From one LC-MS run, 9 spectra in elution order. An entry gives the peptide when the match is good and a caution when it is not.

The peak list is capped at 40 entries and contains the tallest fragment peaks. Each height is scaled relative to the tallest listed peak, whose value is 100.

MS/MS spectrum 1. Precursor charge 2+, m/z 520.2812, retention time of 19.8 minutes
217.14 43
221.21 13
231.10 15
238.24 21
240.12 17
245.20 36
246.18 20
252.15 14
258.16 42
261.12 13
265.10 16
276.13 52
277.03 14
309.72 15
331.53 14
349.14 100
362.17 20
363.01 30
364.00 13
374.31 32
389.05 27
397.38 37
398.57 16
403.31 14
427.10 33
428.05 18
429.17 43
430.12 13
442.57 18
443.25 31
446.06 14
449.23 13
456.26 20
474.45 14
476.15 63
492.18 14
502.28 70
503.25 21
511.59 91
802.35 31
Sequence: unassigned
Neutral mass: 1038.548 Da

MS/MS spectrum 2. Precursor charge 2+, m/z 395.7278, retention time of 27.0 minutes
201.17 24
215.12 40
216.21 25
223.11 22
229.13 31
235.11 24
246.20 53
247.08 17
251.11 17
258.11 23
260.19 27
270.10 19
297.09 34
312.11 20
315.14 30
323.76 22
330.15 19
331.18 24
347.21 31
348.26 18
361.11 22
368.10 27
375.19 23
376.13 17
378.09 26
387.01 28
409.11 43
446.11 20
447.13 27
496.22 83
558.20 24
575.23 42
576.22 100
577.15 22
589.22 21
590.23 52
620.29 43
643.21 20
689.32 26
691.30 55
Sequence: VAASMALK, 0.60 or none of these, 0.40
Neutral mass: 789.441 Da
Explained peaks:
201.17 24 unassigned
215.12 40 unassigned
216.21 25 unassigned
223.11 22 unassigned
229.13 31 unassigned
235.11 24 unassigned
246.20 53 unassigned
247.08 17 unassigned
251.11 17 unassigned
258.11 23 unassigned
260.19 27 y2
270.10 19 unassigned
297.09 34 unassigned
312.11 20 unassigned
315.14 30 unassigned
323.76 22 unassigned
330.15 19 unassigned
331.18 24 y3
347.21 31 unassigned
348.26 18 unassigned
361.11 22 unassigned
368.10 27 unassigned
375.19 23 unassigned
376.13 17 unassigned
378.09 26 unassigned
387.01 28 precursor-H2O^2
409.11 43 unassigned
446.11 20 unassigned
447.13 27 unassigned
496.22 83 unassigned
558.20 24 unassigned
575.23 42 unassigned
576.22 100 unassigned
577.15 22 unassigned
589.22 21 unassigned
590.23 52 unassigned
620.29 43 y6
643.21 20 unassigned
689.32 26 unassigned
691.30 55 y7

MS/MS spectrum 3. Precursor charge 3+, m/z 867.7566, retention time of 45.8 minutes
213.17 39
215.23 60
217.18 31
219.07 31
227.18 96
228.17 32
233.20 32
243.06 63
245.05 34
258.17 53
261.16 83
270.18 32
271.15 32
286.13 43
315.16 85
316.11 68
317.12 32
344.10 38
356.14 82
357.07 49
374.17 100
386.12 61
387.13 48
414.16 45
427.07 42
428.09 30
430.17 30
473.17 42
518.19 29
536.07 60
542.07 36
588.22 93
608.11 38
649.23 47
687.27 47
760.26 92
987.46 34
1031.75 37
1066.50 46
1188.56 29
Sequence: unidentified
Neutral mass: 2600.248 Da

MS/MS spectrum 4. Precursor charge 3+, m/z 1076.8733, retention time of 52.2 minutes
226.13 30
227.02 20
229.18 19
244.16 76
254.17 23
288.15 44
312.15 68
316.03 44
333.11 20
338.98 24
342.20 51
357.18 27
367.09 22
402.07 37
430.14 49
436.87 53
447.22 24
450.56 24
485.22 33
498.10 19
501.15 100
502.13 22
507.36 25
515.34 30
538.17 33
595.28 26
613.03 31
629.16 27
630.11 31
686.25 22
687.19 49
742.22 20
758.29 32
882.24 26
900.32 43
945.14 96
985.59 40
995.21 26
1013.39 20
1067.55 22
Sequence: QGM(ox)NAEGPVIIDVPVDYSDNINLASDKLPK, 0.90
Mass error: -1.2 ppm | Protein match: Acetolactate synthase (alsS, Q04789) | Neutral mass: 3227.598 Da
Explained peaks:
226.13 30 y2-H2O
227.02 20 unassigned
229.18 19 unassigned
244.16 76 y2
254.17 23 unassigned
288.15 44 unassigned
312.15 68 unassigned
316.03 44 unassigned
333.11 20 b3
338.98 24 unassigned
342.20 51 unassigned
357.18 27 y3
367.09 22 unassigned
402.07 37 unassigned
430.14 49 unassigned
436.87 53 unassigned
447.22 24 b4
450.56 24 unassigned
485.22 33 y4
498.10 19 unassigned
501.15 100 b5-NH3
502.13 22 b5-NH3 iso1
507.36 25 b10^2
515.34 30 unassigned
538.17 33 unassigned
595.28 26 unassigned
613.03 31 unassigned
629.16 27 b6-H2O
630.11 31 unassigned
686.25 22 b7-H2O
687.19 49 y6
742.22 20 unassigned
758.29 32 y7
882.24 26 b9-H2O
900.32 43 b9
945.14 96 y17^2
985.59 40 y9
995.21 26 unassigned
1013.39 20 b10
1067.55 22 unassigned

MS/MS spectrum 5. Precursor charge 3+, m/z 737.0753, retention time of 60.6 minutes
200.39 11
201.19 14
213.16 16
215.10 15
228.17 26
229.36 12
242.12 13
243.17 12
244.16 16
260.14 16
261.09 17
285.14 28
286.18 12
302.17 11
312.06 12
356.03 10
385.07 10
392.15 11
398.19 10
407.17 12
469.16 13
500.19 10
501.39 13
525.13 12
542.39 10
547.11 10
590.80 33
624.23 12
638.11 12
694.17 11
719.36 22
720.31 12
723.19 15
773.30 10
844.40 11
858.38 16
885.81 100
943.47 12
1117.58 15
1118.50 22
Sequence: unknown
Neutral mass: 2208.204 Da

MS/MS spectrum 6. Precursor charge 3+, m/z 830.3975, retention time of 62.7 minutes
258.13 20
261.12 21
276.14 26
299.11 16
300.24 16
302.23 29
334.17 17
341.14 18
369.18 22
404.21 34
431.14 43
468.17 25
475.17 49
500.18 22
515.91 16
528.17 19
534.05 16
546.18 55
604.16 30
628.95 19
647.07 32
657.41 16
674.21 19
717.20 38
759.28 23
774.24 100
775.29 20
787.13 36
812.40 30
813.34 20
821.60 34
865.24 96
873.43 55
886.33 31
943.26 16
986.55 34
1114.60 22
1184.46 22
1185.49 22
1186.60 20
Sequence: EADAFILPGVGSFGDAMDNLGYTK isolated at M+1, 0.25 or VASIYSDEMVQMDFEIILGSIE, 0.25 or none of these, 0.50
The fragments do not clearly separate these candidates.
Neutral mass: 2488.171 Da (M+1 peak)
Explained peaks (first sequence):
258.13 20 unassigned
261.12 21 unassigned
276.14 26 unassigned
299.11 16 unassigned
300.24 16 unassigned
302.23 29 unassigned
334.17 17 unassigned
341.14 18 unassigned
369.18 22 b4-H2O
404.21 34 unassigned
431.14 43 unassigned
468.17 25 y4
475.17 49 unassigned
500.18 22 unassigned
515.91 16 unassigned
528.17 19 unassigned
534.05 16 b5
546.18 55 unassigned
604.16 30 unassigned
628.95 19 unassigned
647.07 32 b6
657.41 16 y12-H2O^2
674.21 19 unassigned
717.20 38 unassigned
759.28 23 unassigned
774.24 100 b16^2
775.29 20 unassigned
787.13 36 unassigned
812.40 30 unassigned
813.34 20 unassigned
821.60 34 unassigned
865.24 96 y17^2
873.43 55 unassigned
886.33 31 unassigned
943.26 16 unassigned
986.55 34 unassigned
1114.60 22 unassigned
1184.46 22 y11
1185.49 22 unassigned
1186.60 20 unassigned

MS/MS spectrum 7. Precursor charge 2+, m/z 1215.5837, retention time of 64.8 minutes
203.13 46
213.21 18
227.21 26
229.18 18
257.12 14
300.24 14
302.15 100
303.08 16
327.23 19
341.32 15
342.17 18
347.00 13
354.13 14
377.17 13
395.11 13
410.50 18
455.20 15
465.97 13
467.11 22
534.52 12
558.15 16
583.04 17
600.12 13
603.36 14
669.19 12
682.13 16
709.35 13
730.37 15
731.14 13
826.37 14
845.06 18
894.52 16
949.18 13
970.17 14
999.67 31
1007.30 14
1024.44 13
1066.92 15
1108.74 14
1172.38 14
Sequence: MAVMPNDTGDLLTLLDATYTM(ox)K, 0.90
Mass error: +0.0 ppm | Protein match: 3-dehydroquinate dehydratase (aroD, P35146) | Neutral mass: 2429.153 Da
Explained peaks:
203.13 46 b2
213.21 18 unassigned
227.21 26 unassigned
229.18 18 unassigned
257.12 14 unassigned
300.24 14 unassigned
302.15 100 b3
303.08 16 unassigned
327.23 19 unassigned
341.32 15 unassigned
342.17 18 unassigned
347.00 13 unassigned
354.13 14 unassigned
377.17 13 y3-H2O
395.11 13 y3
410.50 18 unassigned
455.20 15 unassigned
465.97 13 unassigned
467.11 22 unassigned
534.52 12 unassigned
558.15 16 y4
583.04 17 unassigned
600.12 13 unassigned
603.36 14 unassigned
669.19 12 unassigned
682.13 16 unassigned
709.35 13 unassigned
730.37 15 y6
731.14 13 unassigned
826.37 14 unassigned
845.06 18 unassigned
894.52 16 unassigned
949.18 13 unassigned
970.17 14 unassigned
999.67 31 y18^2
1007.30 14 unassigned
1024.44 13 unassigned
1066.92 15 unassigned
1108.74 14 unassigned
1172.38 14 unassigned

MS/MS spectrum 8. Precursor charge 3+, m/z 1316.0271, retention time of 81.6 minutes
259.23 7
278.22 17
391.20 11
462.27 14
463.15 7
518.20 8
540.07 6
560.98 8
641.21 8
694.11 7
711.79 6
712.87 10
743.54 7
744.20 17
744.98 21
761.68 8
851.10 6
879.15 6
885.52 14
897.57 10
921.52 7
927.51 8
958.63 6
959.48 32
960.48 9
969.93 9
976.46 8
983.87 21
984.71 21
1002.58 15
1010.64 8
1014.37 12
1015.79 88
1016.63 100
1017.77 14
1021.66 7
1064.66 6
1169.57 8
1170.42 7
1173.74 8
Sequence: M(ox)RELGMLTRPLGDVIAFLPPLASTAEELSEMVAIMK, 0.45 or MRELGM(ox)LTRPLGDVIAFLPPLASTAEELSEMVAIMK, 0.40
The peaks do not settle the modification site.
Protein match: L-Lysine--8-amino-7-oxononanoate transaminase (bioK, P53555) | Neutral mass: 3945.059 Da
Explained peaks (first sequence):
259.23 7 unassigned
278.22 17 y2
391.20 11 y3
462.27 14 y4
463.15 7 unassigned
518.20 8 a4
540.07 6 unassigned
560.98 8 unassigned
641.21 8 unassigned
694.11 7 unassigned
711.79 6 unassigned
712.87 10 unassigned
743.54 7 unassigned
744.20 17 b13^2
744.98 21 unassigned
761.68 8 unassigned
851.10 6 unassigned
879.15 6 unassigned
885.52 14 b16^2
897.57 10 unassigned
921.52 7 unassigned
927.51 8 unassigned
958.63 6 unassigned
959.48 32 y18^2 or b17^2
960.48 9 unassigned
969.93 9 unassigned
976.46 8 unassigned
983.87 21 unassigned
984.71 21 unassigned
1002.58 15 unassigned
1010.64 8 unassigned
1014.37 12 unassigned
1015.79 88 y19^2 or b18^2
1016.63 100 unassigned
1017.77 14 unassigned
1021.66 7 y9
1064.66 6 unassigned
1169.57 8 b21^2
1170.42 7 unassigned
1173.74 8 unassigned

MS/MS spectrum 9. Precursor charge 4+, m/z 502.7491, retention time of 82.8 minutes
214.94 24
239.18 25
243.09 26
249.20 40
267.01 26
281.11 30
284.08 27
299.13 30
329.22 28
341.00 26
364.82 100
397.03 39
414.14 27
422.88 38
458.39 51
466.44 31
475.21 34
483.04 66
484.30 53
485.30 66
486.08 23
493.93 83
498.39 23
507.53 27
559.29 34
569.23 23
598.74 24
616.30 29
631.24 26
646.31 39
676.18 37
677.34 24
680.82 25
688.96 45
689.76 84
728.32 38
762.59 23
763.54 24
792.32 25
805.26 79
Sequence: not identified
Neutral mass: 2006.967 Da

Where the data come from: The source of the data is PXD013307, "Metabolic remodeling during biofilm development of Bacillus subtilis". The material is from Bacillus subtilis subsp. subtilis NCIB 3610 = ATCC 6051 = DSM 10. The sample: strain: NCIB 3610; material: pellicle biofilm cells; time: 28 h. Proteins were subjected to digestion with trypsin. Method used for fragmentation: HCD. Expect fragment mass errors of up to 0.5 m/z.